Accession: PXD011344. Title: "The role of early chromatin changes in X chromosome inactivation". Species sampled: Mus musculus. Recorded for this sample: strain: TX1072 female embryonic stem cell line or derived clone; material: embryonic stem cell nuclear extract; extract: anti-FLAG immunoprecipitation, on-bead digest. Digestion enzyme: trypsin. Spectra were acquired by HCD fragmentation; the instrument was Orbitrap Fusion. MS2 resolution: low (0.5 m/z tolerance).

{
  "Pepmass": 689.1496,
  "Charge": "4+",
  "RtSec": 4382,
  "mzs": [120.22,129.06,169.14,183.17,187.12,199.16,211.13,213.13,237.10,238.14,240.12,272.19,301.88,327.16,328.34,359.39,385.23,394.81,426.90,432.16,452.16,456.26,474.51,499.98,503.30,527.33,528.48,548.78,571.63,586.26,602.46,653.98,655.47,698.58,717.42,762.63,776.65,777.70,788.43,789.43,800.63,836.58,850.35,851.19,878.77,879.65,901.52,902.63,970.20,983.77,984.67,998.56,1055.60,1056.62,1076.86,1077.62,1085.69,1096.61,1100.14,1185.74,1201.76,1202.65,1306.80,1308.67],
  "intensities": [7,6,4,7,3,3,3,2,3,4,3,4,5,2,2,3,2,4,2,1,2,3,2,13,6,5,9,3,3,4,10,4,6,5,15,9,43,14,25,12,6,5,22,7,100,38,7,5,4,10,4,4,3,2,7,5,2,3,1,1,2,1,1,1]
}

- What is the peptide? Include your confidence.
  VVLREAGFLRPVTIFGPIADVAREK, firm, 99%

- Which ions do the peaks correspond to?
  878.77,b16^2
776.65,b14^2
788.43,y7
850.35,b15^2
717.42,y6
499.98,y9^2
789.43,y7 iso1
983.77,b18^2
602.46,y5
528.48,y10^2
1076.86,b20^2
120.22,immonium F
901.52,y8
503.30,y4
129.06,y1-18
301.88,y5^2
902.63,y8 iso1
998.56,y9
394.81,y7^2
1055.60,y10
199.16,b2
359.39,y6^2
1056.62,y10 iso1

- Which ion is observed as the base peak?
  The peak at m/z 878.77 is assigned to b16^2, which represents the first 16 residues (VVLREAGFLRPVTIFG), charge 2+.